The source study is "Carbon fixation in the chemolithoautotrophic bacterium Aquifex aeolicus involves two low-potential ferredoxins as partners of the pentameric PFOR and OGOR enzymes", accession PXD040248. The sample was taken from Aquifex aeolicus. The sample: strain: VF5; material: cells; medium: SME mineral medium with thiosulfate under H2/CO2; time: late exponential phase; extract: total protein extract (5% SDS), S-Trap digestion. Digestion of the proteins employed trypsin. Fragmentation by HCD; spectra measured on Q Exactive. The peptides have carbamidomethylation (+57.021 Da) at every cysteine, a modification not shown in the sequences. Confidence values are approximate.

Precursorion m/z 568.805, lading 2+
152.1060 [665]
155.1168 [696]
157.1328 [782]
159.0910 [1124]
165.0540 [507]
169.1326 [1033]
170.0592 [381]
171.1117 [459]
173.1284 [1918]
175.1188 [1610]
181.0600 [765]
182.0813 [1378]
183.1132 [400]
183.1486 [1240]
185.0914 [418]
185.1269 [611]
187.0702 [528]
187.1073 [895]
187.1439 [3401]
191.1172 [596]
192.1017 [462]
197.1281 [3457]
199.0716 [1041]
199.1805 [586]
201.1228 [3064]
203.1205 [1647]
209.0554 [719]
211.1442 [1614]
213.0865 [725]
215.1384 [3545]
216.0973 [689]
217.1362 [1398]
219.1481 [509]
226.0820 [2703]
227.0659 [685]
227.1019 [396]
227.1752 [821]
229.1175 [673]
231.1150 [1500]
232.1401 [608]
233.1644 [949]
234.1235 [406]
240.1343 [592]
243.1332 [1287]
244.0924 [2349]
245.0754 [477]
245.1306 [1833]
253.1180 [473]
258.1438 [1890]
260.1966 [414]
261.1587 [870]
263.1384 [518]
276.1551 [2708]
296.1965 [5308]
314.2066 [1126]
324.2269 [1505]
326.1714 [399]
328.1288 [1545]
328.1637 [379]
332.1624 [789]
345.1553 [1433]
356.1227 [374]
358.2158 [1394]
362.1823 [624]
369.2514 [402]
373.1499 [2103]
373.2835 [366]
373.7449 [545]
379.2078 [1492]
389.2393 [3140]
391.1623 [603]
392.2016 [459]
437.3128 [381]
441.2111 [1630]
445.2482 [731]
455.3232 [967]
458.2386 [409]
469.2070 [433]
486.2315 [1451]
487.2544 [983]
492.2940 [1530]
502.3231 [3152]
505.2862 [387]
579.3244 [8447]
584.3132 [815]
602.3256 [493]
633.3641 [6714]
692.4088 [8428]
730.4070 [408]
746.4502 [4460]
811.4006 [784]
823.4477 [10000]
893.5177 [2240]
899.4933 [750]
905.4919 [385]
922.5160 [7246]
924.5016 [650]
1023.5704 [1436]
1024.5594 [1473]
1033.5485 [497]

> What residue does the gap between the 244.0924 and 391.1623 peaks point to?
Difference 147.0699, in line with phenylalanine (F) (residue mass 147.0684).

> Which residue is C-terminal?
The residue is lysine (K).

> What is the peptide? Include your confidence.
{"ENFLMLLEK": "99%"}

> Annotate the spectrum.
* 633.3641 = y5
* 746.4502 = y6
* 502.3231 = y4
* 389.2393 = y3
* 276.1551 = y2
* 226.0820 = b2-18
* 244.0924 = b2
* 893.5177 = y7
* 373.1499 = b3-18
* 258.1438 = y2-18
* 486.2315 = b4-18
* 358.2158 = internal LML
* 216.0973 = a2
* 227.0659 = b2-17
* 391.1623 = b3
* 392.2016 = internal FLM
* 505.2862 = internal FLML
Probably mixed in: LTVMISIFGR/2 at m/z 568.83, with y1 175.1188, b2 215.1384, y2 232.1401, b3 314.2066, y3 379.2078, b4 445.2482, y4 492.2940, y5 579.3244, y6 692.4088, y7 823.4477, y8 922.5160, y9 1023.5704